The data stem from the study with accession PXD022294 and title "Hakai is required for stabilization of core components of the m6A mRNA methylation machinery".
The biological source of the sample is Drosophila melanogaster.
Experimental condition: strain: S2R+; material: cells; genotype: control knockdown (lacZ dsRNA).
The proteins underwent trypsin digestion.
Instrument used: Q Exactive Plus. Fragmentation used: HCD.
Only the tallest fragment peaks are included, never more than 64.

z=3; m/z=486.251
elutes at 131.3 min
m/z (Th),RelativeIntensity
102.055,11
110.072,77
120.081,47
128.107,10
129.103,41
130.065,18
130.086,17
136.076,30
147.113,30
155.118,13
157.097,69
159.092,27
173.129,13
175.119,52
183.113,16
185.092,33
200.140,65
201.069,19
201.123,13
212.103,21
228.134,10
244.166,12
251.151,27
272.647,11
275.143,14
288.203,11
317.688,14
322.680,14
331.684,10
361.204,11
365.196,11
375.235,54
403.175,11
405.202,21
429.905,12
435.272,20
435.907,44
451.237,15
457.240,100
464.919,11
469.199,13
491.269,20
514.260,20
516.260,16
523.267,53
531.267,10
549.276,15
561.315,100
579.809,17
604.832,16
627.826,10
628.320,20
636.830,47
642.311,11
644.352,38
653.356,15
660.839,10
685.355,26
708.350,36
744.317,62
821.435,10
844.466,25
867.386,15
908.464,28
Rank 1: SPNLHSLM(+15.99)WSIR
Chance of being right: 0.99
Other contenders: none
Monoisotopic mass: 1455.7293 Da
Explained intensity: 68%
Bond coverage: 11 of 11
Source protein: Protein purity of essence (poe, Q9VLT5)
Protein's organism: Drosophila melanogaster
Observed mass: 1455.731 Da
Order taken from the database: none
Fragment matches: y1 175.119, y2 288.203, y3 375.235, y4 561.315, y5 708.350, y6 821.435, y7 908.464, y8++ 523.267, y9++ 579.809, y10++ 636.830, y11++ 685.355, y11+++ 457.240, b2 185.092, b5 549.276, b5++ 275.143, y4-NH3++ 272.647, y5-CH4SO 644.352, y7-CH4SO 844.466, y8-CH4SO++ 491.269, y8-H2O++ 514.260, y10-CH4SO++ 604.832, y10-H2O++ 627.826, y10-NH3++ 628.320, y11-CH4SO++ 653.356, b5-H2O 531.267, a2 157.097, p-CH4SO+++ 464.919, internal SL-CO 173.129, internal SL-H2O 183.113, internal NL-CO 200.140, internal SL 201.123, internal PN 212.103, internal NL 228.134, internal LH 251.151, internal NLH 365.196, H immonium 110.072, W immonium 159.092